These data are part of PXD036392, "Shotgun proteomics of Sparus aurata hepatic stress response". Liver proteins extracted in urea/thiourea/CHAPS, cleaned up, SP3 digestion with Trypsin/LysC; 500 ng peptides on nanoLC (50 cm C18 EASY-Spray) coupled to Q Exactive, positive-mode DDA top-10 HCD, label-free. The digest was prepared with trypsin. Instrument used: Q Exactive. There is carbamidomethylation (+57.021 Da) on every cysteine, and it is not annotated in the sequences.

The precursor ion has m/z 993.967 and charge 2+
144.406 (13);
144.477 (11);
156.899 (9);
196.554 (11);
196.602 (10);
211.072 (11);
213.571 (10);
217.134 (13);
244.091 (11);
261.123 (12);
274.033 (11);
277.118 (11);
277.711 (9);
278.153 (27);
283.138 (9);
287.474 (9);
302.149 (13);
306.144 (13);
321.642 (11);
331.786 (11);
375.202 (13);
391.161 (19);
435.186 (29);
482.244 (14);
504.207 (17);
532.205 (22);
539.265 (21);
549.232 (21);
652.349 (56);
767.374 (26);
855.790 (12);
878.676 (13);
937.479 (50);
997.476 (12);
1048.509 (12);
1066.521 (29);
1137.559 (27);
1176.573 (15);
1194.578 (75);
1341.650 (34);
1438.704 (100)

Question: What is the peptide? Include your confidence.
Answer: TGFENPFGAEGLDLGGFMK
Posterior probability: 99%

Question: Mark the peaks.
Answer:
244.091 internal EN
261.123 y2-NH3
277.118 internal FE
278.153 y2
302.149 internal PFG
306.144 b3
375.202 internal LGGF
391.161 internal FEN
435.186 b4
482.244 y4
532.205 b5-NH3
539.265 y5
549.232 b5
652.349 y6
767.374 y7
937.479 y9
1048.509 y10-H2O
1066.521 y10
1137.559 y11
1176.573 y12-H2O
1194.578 y12
1341.650 y13
1438.704 y14

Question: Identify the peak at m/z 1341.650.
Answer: The m/z 1341.650 peak is y13, meaning the last 13 residues (FGAEGLDLGGFMK), charge 1+.

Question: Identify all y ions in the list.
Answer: y2, y4, y5, y6, y7, y9, y10, y11, y12, y13 and y14.

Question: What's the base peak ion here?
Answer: m/z 1438.704 is identified as y14, representing the last 14 residues (PFGAEGLDLGGFMK), charge 1+.

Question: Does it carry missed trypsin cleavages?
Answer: There are none.